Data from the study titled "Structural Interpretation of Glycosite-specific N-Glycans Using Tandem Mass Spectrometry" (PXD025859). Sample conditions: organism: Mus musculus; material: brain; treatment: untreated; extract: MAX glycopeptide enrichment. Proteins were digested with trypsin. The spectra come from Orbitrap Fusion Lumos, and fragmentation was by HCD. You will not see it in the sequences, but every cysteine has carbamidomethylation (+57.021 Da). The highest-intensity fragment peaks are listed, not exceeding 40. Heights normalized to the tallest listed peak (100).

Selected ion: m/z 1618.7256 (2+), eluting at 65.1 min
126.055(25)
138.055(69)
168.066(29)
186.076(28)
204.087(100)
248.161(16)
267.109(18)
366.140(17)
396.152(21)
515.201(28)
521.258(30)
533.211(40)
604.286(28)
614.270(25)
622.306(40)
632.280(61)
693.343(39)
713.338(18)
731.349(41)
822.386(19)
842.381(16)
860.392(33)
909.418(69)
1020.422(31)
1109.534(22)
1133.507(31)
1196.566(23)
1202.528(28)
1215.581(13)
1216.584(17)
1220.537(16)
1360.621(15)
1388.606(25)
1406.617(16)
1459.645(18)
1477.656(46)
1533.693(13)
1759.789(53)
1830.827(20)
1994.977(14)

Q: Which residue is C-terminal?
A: Lysine, i.e. K.

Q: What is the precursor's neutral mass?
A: Using (m/z − 1.00728) × 2, the mass is 3235.437 Da.

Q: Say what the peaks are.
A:
909.418  y9
632.280  b5
1759.789  y17
1477.656  b12
731.349  b6
533.211  b4
622.306  y6
693.343  y7
860.392  b7
1020.422  b8
1133.507  b9
521.258  y5
1202.528  b10-H2O
604.286  a5
515.201  b4-H2O
614.270  b5-H2O
1388.606  b11-H2O
1196.566  y12
1109.534  y11
396.152  b3
1830.827  y18
822.386  y8
1459.645  b12-H2O
267.109  b2
713.338  b6-H2O
248.161  y2
1220.537  b10
842.381  b7-H2O
1406.617  b11
1533.693  y15

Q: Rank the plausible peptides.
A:
* EHEHVVECISWAPESSYSSISEATGSETK | 99%